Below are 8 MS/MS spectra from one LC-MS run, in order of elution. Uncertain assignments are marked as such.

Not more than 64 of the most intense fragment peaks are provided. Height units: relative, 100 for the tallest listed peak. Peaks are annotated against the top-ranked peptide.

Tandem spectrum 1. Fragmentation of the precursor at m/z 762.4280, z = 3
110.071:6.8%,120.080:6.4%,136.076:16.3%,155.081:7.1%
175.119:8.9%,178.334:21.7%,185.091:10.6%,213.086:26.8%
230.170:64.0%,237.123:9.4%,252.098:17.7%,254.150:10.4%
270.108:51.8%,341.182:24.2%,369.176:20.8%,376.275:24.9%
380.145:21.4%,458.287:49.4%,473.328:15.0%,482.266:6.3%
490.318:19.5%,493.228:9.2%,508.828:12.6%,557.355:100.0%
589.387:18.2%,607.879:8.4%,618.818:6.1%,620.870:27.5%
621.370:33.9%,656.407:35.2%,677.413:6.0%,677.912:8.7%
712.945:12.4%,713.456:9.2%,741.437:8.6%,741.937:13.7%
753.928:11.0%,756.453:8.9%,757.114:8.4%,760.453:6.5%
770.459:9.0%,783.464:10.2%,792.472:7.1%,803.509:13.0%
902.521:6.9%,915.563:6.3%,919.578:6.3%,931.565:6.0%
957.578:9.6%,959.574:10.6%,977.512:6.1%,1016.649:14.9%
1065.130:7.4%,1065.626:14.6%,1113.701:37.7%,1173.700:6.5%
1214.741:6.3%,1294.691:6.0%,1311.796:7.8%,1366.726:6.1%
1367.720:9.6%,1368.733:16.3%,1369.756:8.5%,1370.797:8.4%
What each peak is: y1 at 376.275 | y5 at 1016.649 | y5++ at 508.828 | y6 at 1113.701 | y6++ at 557.355 | y7 at 1214.741 | y7++ at 607.879 | y8 at 1311.796 | y8++ at 656.407 | y9++ at 712.945 | y10++ at 770.459 | y12++ at 902.521 | b2 at 213.086 | b3 at 270.108 | b4 at 369.176 | b3-H2O at 252.098 | a2 at 185.091 | a4 at 341.182 | internal PG at 155.081 | internal PGV at 254.150 | internal TYD at 380.145 | internal ITYD at 493.228 | immonium Y at 136.076 | intact tag at 230.170
Shortlist: {"DPGVITYDLPTPPGEK(tmt)K(tmt)": 0.99}
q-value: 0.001; Order taken from the database: D1-P2, T6-Y7, P13-K16

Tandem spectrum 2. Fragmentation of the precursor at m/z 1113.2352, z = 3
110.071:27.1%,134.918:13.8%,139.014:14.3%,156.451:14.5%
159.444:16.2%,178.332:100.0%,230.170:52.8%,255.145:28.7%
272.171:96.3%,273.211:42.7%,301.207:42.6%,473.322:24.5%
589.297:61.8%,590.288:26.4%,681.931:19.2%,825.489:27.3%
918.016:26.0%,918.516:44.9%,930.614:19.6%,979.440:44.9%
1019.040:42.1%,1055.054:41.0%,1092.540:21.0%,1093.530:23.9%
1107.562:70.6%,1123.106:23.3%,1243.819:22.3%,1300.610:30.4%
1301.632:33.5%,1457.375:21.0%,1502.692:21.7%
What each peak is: y2 at 272.171 | y5 at 589.297 | y8 at 979.440 | y9 at 1092.540 | y11 at 1300.610 | y13 at 1502.692 | b1 at 301.207 | b17++ at 918.016 | b19++ at 1019.040 | b21++ at 1123.106 | y2-NH3 at 255.145 | a1 at 273.211 | immonium H at 110.071 | intact tag at 230.170 | b17++ isotope at 918.516
Shortlist: {"(tmt)-APVIRPGGTLGLSEAADSDAHLFQDSTEPR isolated at M+1": 0.35}

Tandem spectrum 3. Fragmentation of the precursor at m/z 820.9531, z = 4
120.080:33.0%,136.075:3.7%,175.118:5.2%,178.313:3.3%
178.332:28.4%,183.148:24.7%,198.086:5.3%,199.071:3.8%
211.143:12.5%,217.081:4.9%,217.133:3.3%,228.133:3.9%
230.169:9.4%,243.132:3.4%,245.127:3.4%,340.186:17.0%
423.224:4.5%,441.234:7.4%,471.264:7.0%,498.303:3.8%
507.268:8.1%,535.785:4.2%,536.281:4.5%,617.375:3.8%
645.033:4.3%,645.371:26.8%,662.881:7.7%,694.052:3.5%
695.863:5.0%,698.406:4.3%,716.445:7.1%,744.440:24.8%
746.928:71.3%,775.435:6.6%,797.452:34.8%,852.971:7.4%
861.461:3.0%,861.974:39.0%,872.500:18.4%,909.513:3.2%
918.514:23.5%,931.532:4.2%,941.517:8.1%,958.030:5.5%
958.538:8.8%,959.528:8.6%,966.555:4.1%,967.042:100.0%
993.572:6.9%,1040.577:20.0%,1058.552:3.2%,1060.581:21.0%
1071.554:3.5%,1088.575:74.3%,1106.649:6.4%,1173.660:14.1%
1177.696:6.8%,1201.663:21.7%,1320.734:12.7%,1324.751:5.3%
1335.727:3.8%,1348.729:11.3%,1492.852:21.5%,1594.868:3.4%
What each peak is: y1 at 175.118 | y4 at 507.268 | y6 at 993.572 | y7 at 1106.649 | y8 at 1177.696 | y9 at 1324.751 | y9++ at 662.881 | y10++ at 698.406 | y11 at 1492.852 | y11++ at 746.928 | y12++ at 797.452 | y13++ at 861.974 | y14++ at 918.514 | y15++ at 967.042 | y15+++ at 645.033 | y16++ at 1040.577 | y16+++ at 694.052 | b4 at 498.303 | b5 at 645.371 | b6 at 744.440 | b7 at 872.500 | b8 at 959.528 | b9 at 1088.575 | b10 at 1201.663 | b11 at 1348.729 | y13-H2O++ at 852.971 | y14-H2O++ at 909.513 | y15-H2O++ at 958.030 | y15-NH3++ at 958.538 | b2-NH3++ at 120.080 | b8-H2O at 941.517 | b8-H2O++ at 471.264 | b9-NH3 at 1071.554 | b9-H2O++ at 535.785 | b9-NH3++ at 536.281 | a5 at 617.375 | a6 at 716.445 | a8 at 931.532 | a9 at 1060.581 | a10 at 1173.660 | a11 at 1320.734 | internal PL-CO at 183.148 | internal SE-H2O at 199.071 | internal PL at 211.143 | internal SE at 217.081 | internal FP-CO at 217.133 | internal VQ at 228.133 | internal EL at 243.132 | internal FP at 245.127 | internal PLE at 340.186 | internal PLET at 441.234 | intact tag at 230.169
Shortlist: {"VRELFVQSEIFPLETPAFAIK(tmt)EQGFR": 0.99}
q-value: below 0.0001; Order taken from the database: V1-L4, K21-E22, Q23-F25

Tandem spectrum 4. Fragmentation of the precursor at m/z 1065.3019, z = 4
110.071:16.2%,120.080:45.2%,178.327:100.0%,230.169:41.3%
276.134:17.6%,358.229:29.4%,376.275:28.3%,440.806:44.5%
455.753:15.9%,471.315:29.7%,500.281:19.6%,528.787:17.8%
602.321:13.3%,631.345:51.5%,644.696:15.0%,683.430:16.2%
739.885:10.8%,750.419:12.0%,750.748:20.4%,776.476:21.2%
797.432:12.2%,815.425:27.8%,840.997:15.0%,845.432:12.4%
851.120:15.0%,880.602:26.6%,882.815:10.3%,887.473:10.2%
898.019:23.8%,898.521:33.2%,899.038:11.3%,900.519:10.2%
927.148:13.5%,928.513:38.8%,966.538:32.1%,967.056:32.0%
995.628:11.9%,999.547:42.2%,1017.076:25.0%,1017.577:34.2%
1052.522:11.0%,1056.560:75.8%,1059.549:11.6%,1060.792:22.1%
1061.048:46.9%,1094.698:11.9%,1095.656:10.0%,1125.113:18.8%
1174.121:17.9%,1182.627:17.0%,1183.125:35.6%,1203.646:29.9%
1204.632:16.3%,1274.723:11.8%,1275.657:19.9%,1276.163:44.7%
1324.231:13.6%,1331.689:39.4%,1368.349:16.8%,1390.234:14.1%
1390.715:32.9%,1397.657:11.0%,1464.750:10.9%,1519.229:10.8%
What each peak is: y1 at 376.275 | y3 at 880.602 | y3++ at 440.806 | y4 at 995.628 | y5 at 1094.698 | y8++ at 683.430 | y10++ at 776.476 | y11++ at 840.997 | y12++ at 898.019 | y13++ at 966.538 | y13+++ at 644.696 | y14++ at 1017.076 | y16++ at 1125.113 | y16+++ at 750.419 | y17++ at 1182.627 | y18++ at 1275.657 | y20++ at 1390.234 | y20+++ at 927.148 | b1 at 358.229 | b2 at 471.315 | b3 at 631.345 | b5 at 815.425 | b6 at 928.513 | b7 at 999.547 | b8 at 1056.560 | b9 at 1203.646 | b10 at 1331.689 | y17-NH3++ at 1174.121 | b5-H2O at 797.432 | a6 at 900.519 | prec-NH3++++ at 1060.792 | internal FQ at 276.134 | immonium H at 110.071 | immonium F at 120.080 | intact tag at 230.169 | y16+++ isotope at 750.748 | y12++ isotope at 898.521 | y14++ isotope at 1017.577 | prec-NH3++++ isotope at 1061.048 | y17++ isotope at 1183.125 | y18++ isotope at 1276.163
Shortlist: {"(tmt)-QIC(cam)PSLAGFQFTQWDSETHNESVSALVDK(tmt)FK(tmt) isolated at M+1": 0.98}
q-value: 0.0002; Order taken from the database: P4-S5, T12-Q13, S16-E17, S22-V23, S24-L26, K29-F30

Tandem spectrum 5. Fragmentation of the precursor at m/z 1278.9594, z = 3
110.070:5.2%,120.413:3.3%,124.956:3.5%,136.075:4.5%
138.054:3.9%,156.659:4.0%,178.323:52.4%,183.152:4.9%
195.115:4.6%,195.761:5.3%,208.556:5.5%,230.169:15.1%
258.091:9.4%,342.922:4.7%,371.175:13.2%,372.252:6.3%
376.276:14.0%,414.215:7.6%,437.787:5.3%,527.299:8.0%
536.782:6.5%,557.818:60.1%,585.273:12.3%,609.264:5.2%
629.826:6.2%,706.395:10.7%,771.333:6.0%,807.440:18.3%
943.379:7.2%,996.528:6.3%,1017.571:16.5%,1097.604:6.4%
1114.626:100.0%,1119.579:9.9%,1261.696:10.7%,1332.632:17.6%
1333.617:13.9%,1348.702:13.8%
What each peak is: y1 at 376.276 | y4 at 706.395 | y5 at 807.440 | y7 at 1017.571 | y8 at 1114.626 | y8++ at 557.818 | y9 at 1261.696 | b3 at 414.215 | b4 at 527.299 | b10++ at 585.273 | b11 at 1332.632 | y8-NH3 at 1097.604 | internal PP at 195.115 | internal PC(cam) at 258.091 | internal PC(cam)L at 371.175 | immonium H at 110.070 | immonium Y at 136.075 | intact tag at 230.169
Shortlist: {"YLHLLDGNENYPC(cam)LVDADGDVISFPPITNSEK(tmt)": 0.90}
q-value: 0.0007; Order taken from the database: Y1-H3, L5-N10, P12-S23, P26-I27, N29-E31

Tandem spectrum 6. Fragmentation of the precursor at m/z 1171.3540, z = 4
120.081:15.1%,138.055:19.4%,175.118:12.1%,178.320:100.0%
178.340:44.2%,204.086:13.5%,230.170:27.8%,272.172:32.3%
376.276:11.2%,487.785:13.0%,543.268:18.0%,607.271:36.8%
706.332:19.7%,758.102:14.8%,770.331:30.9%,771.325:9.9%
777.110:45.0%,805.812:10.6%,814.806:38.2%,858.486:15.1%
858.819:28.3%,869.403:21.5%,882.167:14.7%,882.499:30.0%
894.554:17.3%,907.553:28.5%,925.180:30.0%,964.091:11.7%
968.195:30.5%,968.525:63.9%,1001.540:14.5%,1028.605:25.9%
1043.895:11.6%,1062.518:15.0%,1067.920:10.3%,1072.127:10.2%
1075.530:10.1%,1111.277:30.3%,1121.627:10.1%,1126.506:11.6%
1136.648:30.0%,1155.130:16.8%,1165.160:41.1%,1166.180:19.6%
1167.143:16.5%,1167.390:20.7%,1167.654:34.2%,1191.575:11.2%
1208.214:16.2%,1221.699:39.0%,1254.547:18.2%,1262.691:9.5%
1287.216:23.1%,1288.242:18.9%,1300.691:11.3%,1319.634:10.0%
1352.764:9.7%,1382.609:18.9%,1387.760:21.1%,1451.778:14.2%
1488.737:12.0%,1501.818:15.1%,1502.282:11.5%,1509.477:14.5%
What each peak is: y1 at 175.118 | y2 at 272.172 | y5 at 607.271 | y6 at 770.331 | y7 at 869.403 | y9 at 1126.506 | y10 at 1254.547 | y11 at 1382.609 | b10++ at 907.553 | b11++ at 964.091 | b12++ at 1028.605 | b13++ at 1072.127 | b14++ at 1136.648 | b14+++ at 758.102 | b15++ at 1165.160 | b15+++ at 777.110 | b16++ at 1221.699 | b16+++ at 814.806 | b17++ at 1287.216 | b17+++ at 858.486 | b18+++ at 882.167 | b19+++ at 925.180 | b20++ at 1451.778 | b20+++ at 968.195 | b23+++ at 1067.920 | y5-CH4SO at 543.268 | y6-CH4SO at 706.332 | intact tag at 230.170 | b17+++ isotope at 858.819 | b18+++ isotope at 882.499 | b20+++ isotope at 968.525
Shortlist: {"(tmt)-LK(tmt)DINK(tmt)VAEDLESEGLMAEEVQ(deam)AVQQQEVYGM(ox)MPR": 0.35, "(tmt)-LK(tmt)DINK(tmt)VAEDLESEGLMAEEVQAVQQQEVYGMM(ox)PR isolated at M+1": 0.30, "(tmt)-LK(tmt)DINK(tmt)VAEDLESEGLMAEEVQAVQQQEVYGM(ox)MPR isolated at M+1": 0.15}

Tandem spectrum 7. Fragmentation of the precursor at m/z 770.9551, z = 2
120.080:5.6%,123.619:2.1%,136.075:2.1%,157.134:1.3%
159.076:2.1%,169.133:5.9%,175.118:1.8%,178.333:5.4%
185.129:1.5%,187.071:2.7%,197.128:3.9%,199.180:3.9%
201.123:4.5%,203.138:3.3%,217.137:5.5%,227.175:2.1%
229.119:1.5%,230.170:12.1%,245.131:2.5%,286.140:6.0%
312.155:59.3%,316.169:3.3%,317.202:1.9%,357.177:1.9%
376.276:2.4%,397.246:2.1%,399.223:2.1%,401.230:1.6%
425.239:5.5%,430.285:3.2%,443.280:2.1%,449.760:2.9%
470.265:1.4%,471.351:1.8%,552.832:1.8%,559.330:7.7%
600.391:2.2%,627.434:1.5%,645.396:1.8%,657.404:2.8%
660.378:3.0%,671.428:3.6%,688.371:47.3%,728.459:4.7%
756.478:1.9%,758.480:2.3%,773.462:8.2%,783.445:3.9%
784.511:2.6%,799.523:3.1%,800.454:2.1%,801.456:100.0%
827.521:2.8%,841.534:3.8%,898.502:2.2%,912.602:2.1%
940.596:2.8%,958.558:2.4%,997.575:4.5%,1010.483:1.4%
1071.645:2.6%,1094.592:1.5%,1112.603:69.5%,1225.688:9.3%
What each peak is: y2 at 203.138 | b1 at 317.202 | b2 at 430.285 | b3 at 559.330 | b4 at 688.371 | b5 at 801.456 | b6 at 898.502 | b7 at 997.575 | b8 at 1112.603 | b9 at 1225.688 | y2-H2O at 185.129 | b5-H2O at 783.445 | b8-H2O at 1094.592 | a4 at 660.378 | a5 at 773.462 | internal PV-CO at 169.133 | internal PV at 197.128 | internal II-CO at 199.180 | internal DI-CO at 201.123 | internal II at 227.175 | internal DI at 229.119 | internal PVD at 312.155 | internal LPVD at 425.239 | intact tag at 230.170
Shortlist: {"(tmt)-SLEELPVDIILA": 0.99}
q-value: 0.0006; Order taken from the database: L11-A12

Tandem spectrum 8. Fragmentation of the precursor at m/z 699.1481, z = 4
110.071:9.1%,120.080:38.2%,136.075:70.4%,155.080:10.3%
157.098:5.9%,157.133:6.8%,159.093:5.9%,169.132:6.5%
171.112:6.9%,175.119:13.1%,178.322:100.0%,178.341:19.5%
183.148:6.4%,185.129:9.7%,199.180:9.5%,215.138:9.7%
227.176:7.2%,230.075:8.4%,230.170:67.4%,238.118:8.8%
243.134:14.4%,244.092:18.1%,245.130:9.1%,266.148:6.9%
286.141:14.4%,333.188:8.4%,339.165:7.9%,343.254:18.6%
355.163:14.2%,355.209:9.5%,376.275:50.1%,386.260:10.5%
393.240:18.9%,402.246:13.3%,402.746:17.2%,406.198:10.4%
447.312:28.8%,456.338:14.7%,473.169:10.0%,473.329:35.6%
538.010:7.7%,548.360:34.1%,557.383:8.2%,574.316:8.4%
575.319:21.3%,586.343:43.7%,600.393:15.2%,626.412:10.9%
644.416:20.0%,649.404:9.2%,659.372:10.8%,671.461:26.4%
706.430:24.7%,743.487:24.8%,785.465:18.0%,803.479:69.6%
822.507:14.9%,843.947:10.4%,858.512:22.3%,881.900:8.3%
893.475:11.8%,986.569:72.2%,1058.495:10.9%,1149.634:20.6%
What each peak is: y1 at 376.275 | y2 at 447.312 | y3 at 548.360 | y4 at 649.404 | y5 at 706.430 | y6 at 803.479 | y6++ at 402.246 | b1 at 343.254 | b2 at 456.338 | b3 at 557.383 | b4 at 644.416 | b5 at 743.487 | b6 at 858.512 | b7 at 986.569 | b8 at 1149.634 | y6-H2O at 785.465 | y6-H2O++ at 393.240 | b4-H2O at 626.412 | internal PG at 155.080 | internal IG at 171.112 | internal LI-CO at 199.180 | internal LT at 215.138 | internal LI at 227.176 | internal LE at 243.134 | internal DQ at 244.092 | internal IGN(deam) at 286.141 | internal YLE at 406.198 | immonium Y at 136.075 | intact tag at 230.170 | y6++ isotope at 402.746
Shortlist: {"(tmt)-ILTSVDQYLELIGN(deam)SLPGTTAK(tmt) isolated at M+1": 0.90}
Order taken from the database: L9-L16

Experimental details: Sample origin: Homo sapiens. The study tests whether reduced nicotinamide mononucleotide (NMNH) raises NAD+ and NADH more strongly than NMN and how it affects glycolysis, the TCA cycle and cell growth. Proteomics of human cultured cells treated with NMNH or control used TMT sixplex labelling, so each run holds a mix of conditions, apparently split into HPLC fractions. Conditions of this sample: material: cultured cells. For digestion, trypsin was used. Recorded with HCD fragmentation (instrument: Orbitrap Fusion Lumos).